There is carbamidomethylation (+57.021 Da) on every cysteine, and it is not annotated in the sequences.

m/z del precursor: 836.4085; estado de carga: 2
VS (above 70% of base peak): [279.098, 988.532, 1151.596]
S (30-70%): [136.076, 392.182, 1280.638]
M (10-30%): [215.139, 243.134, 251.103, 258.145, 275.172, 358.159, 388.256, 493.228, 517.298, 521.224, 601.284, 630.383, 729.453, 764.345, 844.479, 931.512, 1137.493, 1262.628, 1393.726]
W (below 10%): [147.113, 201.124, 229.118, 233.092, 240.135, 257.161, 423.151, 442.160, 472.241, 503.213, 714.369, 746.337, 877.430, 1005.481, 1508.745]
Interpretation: YDLEYGSDVLEIQK
Confidence in the match: high, 99%
Modifications: none
Calculated monoisotopic mass: 1670.8039 Da
Precursor error: -0.9 ppm
Backbone bonds with an ion: 13 of 13
Measured neutral mass: 1670.802 Da
Residues whose order the peaks leave open: none
Ions assigned:
- 136.08: immonium Y
- 147.11: y_1+
- 201.12: DL-CO internal
- 215.14: LE-CO internal
- 229.12: DL internal
- 243.13: LE internal
- 251.10: a_2+
- 257.16: y_2-H2O+
- 258.15: y_2-NH3+
- 275.17: y_2+
- 279.10: b_2+
- 358.16: DLE internal
- 388.26: y_3+
- 392.18: b_3+
- 423.15: YGSD internal
- 493.23: a_4+
- 503.21: b_4-H2O+
- 517.30: y_4+
- 521.22: b_4+
- 630.38: y_5+
- 729.45: y_6+
- 844.48: y_7+
- 931.51: y_8+
- 988.53: y_9+
- 1151.60: y_10+
- 1262.63: y_11-H2O+
- 1280.64: y_11+
- 1393.73: y_12+
- 1508.75: y_13+

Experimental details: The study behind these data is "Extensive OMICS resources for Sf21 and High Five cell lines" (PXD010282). Organisms in this study: Spodoptera frugiperda and Trichoplusia ni. Sample details: strain: High Five; material: cells; extract: tryptic peptides, high pH reversed-phase prefractionated; method: MaxQuant Andromeda peak list, HCD FTMS. The sample was digested using trypsin. Note that fragments of known charge are reported as if singly charged.